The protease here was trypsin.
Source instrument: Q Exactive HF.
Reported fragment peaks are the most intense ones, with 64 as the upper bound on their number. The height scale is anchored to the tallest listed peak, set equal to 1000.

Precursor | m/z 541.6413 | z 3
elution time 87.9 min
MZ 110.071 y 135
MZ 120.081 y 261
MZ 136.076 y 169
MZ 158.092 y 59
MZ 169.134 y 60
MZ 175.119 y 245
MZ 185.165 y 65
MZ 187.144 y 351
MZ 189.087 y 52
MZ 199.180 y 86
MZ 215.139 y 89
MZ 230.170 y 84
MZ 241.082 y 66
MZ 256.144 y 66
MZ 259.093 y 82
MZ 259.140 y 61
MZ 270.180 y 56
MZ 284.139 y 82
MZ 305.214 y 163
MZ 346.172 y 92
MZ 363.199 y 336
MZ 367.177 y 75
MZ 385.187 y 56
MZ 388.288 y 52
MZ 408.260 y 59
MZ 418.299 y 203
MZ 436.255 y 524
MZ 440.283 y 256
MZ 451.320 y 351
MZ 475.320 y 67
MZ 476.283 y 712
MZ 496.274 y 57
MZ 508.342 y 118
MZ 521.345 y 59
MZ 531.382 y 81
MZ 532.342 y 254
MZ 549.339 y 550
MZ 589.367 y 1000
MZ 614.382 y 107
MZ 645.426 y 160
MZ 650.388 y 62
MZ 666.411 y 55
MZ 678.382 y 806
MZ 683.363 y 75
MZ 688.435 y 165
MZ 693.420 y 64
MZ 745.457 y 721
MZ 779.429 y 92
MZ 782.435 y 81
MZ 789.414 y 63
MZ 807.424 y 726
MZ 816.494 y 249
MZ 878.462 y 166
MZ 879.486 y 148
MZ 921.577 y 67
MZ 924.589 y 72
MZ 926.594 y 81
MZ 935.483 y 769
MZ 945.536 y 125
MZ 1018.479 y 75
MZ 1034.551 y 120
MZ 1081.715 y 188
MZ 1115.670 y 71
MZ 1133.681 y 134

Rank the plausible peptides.
* (+304.21)-MIEEAGVIISTR, 99%

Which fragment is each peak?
{"158.092": "y(1)-NH3", "175.119": "y(1)", "189.087": "int ST", "241.082": "int EE-H2O", "259.093": "int EE", "259.140": "y(2)-NH3", "270.180": "int GVI", "305.214": "whole tag", "346.172": "y(3)-NH3", "363.199": "y(3)", "408.260": "a(1)", "436.255": "b(1)", "476.283": "y(4)", "521.345": "a(2)", "549.339": "b(2)", "589.367": "y(5)", "650.388": "a(3)", "678.382": "b(3)", "688.435": "y(6)", "745.457": "y(7)", "779.429": "a(4)", "789.414": "b(4)-H2O", "807.424": "b(4)", "816.494": "y(8)", "878.462": "b(5)", "935.483": "b(6)", "945.536": "y(9)", "1034.551": "b(7)"}

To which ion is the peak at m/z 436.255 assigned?
For m/z 436.255, the assignment is b(1): the first residue (M), charge 1+.

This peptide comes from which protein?
Cytosolic acyl coenzyme A thioester hydrolase (Acot7, Q64559), residues 80 to 91.